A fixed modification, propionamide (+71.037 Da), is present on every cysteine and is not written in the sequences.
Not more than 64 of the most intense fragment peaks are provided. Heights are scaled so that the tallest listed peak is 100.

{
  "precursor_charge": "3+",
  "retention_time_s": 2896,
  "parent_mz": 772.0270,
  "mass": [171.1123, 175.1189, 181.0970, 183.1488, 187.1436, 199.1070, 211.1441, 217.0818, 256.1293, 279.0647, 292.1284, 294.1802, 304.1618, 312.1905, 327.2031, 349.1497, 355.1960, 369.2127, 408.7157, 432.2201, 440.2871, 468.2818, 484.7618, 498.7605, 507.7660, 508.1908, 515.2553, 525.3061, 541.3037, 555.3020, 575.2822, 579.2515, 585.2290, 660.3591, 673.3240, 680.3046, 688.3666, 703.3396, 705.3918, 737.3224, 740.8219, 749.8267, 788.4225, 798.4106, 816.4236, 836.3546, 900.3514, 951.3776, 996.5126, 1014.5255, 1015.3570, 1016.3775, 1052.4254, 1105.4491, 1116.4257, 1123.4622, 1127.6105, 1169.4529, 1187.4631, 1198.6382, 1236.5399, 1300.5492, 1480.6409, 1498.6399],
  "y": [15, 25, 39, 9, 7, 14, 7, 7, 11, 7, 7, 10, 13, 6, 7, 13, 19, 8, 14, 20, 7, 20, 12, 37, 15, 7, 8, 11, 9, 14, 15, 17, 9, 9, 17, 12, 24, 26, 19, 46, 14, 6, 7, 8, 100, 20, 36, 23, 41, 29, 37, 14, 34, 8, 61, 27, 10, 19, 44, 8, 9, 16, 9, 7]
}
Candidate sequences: {"GTVATLDGTFDSHGVFFSNGER": "85%", "other": "15%"}
Modifications: none; Molecular formula: C101H148N28O35; Precursor mass error: -3.0 ppm; Explained intensity: 23%; Bonds covered: 6 of 21; Residues whose order the peaks leave open: G1-T9, F10-S12, H13-G14, V15-N19
Ions assigned:
y1: 175.1189
y3++: 181.0970
y2: 304.1618
FSN internal: 349.1497
b6-H2O: 525.3061
y10++: 575.2822
b14++: 680.3046
y13-H2O++: 740.8219
y13++: 749.8267
b9-H2O: 798.4106
b9: 816.4236
y13-H2O: 1480.6409

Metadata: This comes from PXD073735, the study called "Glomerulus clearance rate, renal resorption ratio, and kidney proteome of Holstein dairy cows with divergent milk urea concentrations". The sample material stems from Bos taurus. Sample details: strain: German Holstein; material: kidney cortex and medulla; medium: total mixed ration, 15% crude protein. Protease used: trypsin. These spectra were measured on Q Exactive HF.